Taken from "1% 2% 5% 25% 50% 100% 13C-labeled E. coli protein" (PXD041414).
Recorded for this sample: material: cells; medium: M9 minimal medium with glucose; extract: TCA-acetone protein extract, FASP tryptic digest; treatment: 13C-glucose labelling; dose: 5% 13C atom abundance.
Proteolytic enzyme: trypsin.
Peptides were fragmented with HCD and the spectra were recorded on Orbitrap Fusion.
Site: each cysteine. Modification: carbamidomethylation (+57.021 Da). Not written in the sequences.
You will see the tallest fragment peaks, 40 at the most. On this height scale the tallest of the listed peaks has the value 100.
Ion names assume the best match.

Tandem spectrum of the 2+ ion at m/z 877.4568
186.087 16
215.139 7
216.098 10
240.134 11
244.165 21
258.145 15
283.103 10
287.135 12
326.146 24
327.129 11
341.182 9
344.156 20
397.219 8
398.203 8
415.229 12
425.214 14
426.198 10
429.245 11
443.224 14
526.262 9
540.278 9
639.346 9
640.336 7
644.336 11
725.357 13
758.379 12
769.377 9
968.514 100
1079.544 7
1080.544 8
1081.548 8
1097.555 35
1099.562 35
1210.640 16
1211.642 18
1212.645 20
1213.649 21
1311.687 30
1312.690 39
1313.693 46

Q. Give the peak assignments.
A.
- 244.165: y2
- 429.245: y4
- 644.336: y6
- 758.379: y7
- 968.514: y9
- 1097.555: y10
- 1210.640: y11
- 1311.687: y12
- 186.087: b2
- 287.135: b3
- 344.156: b4
- 443.224: b5
- 540.278: y5-NH3
- 1079.544: y10-H2O
- 326.146: b4-H2O
- 327.129: b4-NH3
- 425.214: b5-H2O
- 426.198: b5-NH3
- 526.262: b6-H2O
- 639.346: b7-H2O
- 769.377: b8-NH3
- 415.229: a5
- 215.139: internal TL
- 216.098: internal NT
- 240.134: internal TGV-H2O
- 258.145: internal TGV
- 1080.544: y10-H2O isotope
- 1081.548: y10-H2O 2nd isotope
- 1211.642: y11 isotope
- 1212.645: y11 2nd isotope
- 1213.649: y11 3rd isotope
- 1312.690: y12 isotope
- 1313.693: y12 2nd isotope

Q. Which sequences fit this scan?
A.
#1 ANTGVTLEPINSQNAPK, probability 99%

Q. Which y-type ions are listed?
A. y2, y4, y6, y7, y9, y10, y11 and y12.

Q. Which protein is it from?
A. Glutamate/gamma-aminobutyrate antiporter (gadC, P58229), residues 473 to 489.